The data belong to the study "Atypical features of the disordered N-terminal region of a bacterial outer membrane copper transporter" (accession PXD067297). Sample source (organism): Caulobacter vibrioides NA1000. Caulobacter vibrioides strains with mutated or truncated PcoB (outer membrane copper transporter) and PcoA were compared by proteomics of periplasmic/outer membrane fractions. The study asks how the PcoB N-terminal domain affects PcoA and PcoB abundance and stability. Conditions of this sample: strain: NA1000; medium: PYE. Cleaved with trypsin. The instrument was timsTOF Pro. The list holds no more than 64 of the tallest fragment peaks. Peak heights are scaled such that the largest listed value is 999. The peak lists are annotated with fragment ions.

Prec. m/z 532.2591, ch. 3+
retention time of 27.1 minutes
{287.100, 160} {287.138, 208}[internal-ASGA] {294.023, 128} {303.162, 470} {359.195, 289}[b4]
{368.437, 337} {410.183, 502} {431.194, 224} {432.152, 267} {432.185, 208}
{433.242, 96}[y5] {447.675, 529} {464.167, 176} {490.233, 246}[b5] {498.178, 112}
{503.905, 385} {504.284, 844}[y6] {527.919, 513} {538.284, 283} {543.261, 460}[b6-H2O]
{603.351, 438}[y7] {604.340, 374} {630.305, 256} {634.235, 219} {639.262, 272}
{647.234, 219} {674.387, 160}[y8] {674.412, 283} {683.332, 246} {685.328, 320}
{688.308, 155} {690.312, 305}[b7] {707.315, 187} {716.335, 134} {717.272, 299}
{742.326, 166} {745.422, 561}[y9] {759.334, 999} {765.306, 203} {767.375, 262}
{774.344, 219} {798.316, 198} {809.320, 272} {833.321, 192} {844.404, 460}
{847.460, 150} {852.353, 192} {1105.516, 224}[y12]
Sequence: ASVTMAEC(+57.02)AAVASGAAK
Match confidence: 0.99
Could also be: n/a
PTMs: carbamidomethylation on C8
Monoisotopic mass: 1593.7491 Da
Matched intensity: 27%
Backbone bonds with an ion: 8 of 16
Organism: Caulobacter vibrioides